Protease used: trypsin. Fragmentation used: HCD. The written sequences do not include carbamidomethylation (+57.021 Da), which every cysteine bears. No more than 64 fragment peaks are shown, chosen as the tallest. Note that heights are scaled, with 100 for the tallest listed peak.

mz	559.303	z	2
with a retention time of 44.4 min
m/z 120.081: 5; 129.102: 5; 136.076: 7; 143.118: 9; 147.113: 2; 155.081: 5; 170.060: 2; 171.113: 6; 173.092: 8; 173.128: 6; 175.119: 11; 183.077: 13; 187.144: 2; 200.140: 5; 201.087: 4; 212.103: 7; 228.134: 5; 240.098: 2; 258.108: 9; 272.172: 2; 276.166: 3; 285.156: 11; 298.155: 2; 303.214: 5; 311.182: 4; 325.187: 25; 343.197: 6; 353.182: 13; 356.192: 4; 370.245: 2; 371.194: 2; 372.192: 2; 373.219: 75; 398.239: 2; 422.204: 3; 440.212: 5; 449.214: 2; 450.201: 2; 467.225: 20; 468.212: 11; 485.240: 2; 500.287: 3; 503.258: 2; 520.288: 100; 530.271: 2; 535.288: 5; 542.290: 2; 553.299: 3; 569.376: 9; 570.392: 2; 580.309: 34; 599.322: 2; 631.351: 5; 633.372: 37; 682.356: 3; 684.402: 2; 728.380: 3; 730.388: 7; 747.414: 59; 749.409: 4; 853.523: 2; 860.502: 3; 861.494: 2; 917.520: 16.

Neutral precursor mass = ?
By the relation M = (m/z − 1.00728) × 2, M is 1116.591 Da.

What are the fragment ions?
175.119 y1 +R, 276.166 y2 +T, 373.219 y3 +P, 520.288 y4 +F, 633.372 y5 +I, 747.414 y6 +N, 860.502 y7 +L, 917.520 y8 +G, 201.087 b2 +EA, 258.108 b3 +G, 371.194 b4 +L, 485.240 b5 +N, 356.192 y3-NH3, 503.258 y4-NH3, 730.388 y6-NH3, 183.077 b2-H2O, 240.098 b3-H2O, 353.182 b4-H2O, 467.225 b5-H2O, 468.212 b5-NH3, 580.309 b6-H2O, 173.092 a2, 343.197 a4, 143.118 internal GL-CO, 171.113 internal GL, 200.140 internal LN-CO, 228.134 internal LN, 285.156 internal GLN, 398.239 internal GLNI, 120.081 imm. F

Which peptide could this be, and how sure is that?
EAGLNIFPTR [0.99]

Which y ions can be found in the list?
y1, y2, y3, y4, y5, y6, y7 and y8.